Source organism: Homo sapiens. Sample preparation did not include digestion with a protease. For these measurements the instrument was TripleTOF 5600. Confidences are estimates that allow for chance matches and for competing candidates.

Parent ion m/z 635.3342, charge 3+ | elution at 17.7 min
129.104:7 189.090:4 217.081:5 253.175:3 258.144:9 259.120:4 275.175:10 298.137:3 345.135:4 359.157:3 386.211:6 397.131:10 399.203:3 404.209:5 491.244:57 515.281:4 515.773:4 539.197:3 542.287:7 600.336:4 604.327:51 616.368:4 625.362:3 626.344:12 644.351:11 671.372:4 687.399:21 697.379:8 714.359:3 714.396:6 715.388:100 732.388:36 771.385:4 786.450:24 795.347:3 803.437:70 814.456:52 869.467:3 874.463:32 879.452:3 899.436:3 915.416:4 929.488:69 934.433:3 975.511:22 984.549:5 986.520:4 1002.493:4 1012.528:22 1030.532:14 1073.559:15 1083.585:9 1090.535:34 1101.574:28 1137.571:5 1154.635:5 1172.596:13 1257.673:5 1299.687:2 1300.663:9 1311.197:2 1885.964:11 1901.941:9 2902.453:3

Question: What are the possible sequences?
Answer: LRSWTAVDTAAQISEQK
Estimated probability: 99%

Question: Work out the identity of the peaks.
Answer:
* 715.388 = b6
* 803.437 = y7
* 929.488 = b8
* 491.244 = y4
* 814.456 = b7
* 604.327 = y5
* 732.388 = y6
* 1090.535 = y10
* 874.463 = y8
* 1101.574 = b10
* 975.511 = y9
* 1012.528 = b9-H2O
* 1030.532 = b9
* 1172.596 = b11
* 626.344 = b5-H2O
* 644.351 = b5
* 275.175 = y2
* 258.144 = y2-NH3
* 1300.663 = b12
* 697.379 = b6-H2O
* 129.104 = y1-H2O
* 542.287 = b10-H2O 2+
* 217.081 = internal DT
* 404.209 = y3
* 515.773 = b9 2+
* 359.157 = internal DTAA
* 879.452 = b16 2+

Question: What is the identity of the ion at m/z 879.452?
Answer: The peak at m/z 879.452 belongs to b16 2+, i.e. the first 16 residues (LRSWTAVDTAAQISEQ), charge 2+.

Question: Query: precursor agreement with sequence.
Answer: That is an error of +0.4 ppm, since the calculated m/z is 635.3339.